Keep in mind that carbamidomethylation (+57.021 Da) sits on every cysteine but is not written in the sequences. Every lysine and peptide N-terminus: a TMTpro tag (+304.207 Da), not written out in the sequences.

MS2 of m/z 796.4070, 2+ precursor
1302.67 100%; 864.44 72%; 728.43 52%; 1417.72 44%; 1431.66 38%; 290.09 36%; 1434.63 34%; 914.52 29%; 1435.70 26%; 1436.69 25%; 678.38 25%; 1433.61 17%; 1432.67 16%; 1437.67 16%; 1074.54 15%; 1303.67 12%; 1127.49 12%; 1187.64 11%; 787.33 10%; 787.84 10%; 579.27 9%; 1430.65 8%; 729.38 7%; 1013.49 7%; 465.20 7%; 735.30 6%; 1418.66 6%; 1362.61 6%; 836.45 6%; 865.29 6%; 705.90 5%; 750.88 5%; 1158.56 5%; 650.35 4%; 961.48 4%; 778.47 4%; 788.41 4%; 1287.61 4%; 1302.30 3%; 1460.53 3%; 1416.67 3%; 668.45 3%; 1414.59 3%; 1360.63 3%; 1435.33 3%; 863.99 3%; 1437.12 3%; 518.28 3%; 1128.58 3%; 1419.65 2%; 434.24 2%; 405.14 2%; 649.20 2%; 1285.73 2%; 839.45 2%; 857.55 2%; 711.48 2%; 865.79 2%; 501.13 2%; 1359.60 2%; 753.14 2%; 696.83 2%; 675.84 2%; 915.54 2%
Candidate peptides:
* CNVGEPIIDDR, 99%
Precursor error: -0.1 ppm | Share of listed intensity explained: 65% | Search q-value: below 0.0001 | Stretches of unproven order: none
Peak assignments:
1302.67 → b9
864.44 → b5
728.43 → y6
1417.72 → b10
290.09 → y2
914.52 → y8
678.38 → b3
1074.54 → b7
1303.67 → b9 isotope
1127.49 → y10
1187.64 → b8
787.33 → precursor-H2O^2+
579.27 → b2
729.38 → y6 isotope
1013.49 → y9
465.20 → b1
735.30 → b4
1418.66 → b10 isotope
836.45 → a5
865.29 → b5 isotope
650.35 → a3
961.48 → b6
518.28 → y4
1128.58 → y10 isotope
405.14 → y3
1285.73 → b9-NH3
839.45 → y7-H2O
857.55 → y7
915.54 → y8 isotope

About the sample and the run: Sample origin: Streptomyces formicae. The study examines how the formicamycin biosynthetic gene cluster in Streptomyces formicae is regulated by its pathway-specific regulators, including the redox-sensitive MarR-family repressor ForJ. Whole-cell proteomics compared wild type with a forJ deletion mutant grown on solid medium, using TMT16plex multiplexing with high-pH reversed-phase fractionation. The sample: material: whole-cell biomass; medium: SFM agar; time: 5 days growth. Digestion was done with trypsin. The instrument in this experiment was Orbitrap Eclipse; ions were fragmented by CID. Fragment tolerance: 0.5 m/z.